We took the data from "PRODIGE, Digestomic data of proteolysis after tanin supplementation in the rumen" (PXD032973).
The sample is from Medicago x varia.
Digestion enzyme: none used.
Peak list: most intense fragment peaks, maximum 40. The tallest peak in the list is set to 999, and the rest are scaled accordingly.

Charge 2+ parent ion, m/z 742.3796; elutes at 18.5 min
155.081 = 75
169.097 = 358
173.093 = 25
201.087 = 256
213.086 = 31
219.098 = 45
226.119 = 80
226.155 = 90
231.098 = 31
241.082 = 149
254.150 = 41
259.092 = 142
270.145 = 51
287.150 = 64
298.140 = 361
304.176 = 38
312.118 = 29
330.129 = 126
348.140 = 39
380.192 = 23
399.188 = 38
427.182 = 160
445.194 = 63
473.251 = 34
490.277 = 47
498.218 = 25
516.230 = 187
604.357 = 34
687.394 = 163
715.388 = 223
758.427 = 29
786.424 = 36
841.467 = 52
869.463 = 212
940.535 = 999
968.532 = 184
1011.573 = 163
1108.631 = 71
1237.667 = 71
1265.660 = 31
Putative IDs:
1. FRVSPQPGVPAEEA, probability 0.99
Modified residues: none
Elemental formula: C66H102N18O21
Precursor error: -1.4 ppm
Precursor neutral mass: 1482.745 Da
Residues the ladder does not order: F1-R2, V3-S4, P5-Q6, P7-G8, P10-A11, E13-A14
Matched peaks:
155.081 = 75 "?"
169.097 = 358 "?"
173.093 = 25 "?"
201.087 = 256 "y2-H2O"
213.086 = 31 "?"
219.098 = 45 "y2"
226.119 = 80 "?"
226.155 = 90 "?"
231.098 = 31 "?"
241.082 = 149 "?"
254.150 = 41 "int. PGV"
259.092 = 142 "?"
270.145 = 51 "?"
287.150 = 64 "b2-NH3"
298.140 = 361 "int. PAE"
304.176 = 38 "b2"
312.118 = 29 "?"
330.129 = 126 "y3-H2O"
348.140 = 39 "y3"
380.192 = 23 "int. PQPG"
399.188 = 38 "?"
427.182 = 160 "int. PAEE"
445.194 = 63 "?"
473.251 = 34 "b4-NH3"
490.277 = 47 "b4"
498.218 = 25 "y5-H2O"
516.230 = 187 "y5"
604.357 = 34 "?"
687.394 = 163 "a6"
715.388 = 223 "b6"
758.427 = 29 "?"
786.424 = 36 "?"
841.467 = 52 "a8"
869.463 = 212 "b8"
940.535 = 999 "a9"
968.532 = 184 "b9"
1011.573 = 163 "?"
1108.631 = 71 "?"
1237.667 = 71 "a12"
1265.660 = 31 "b12"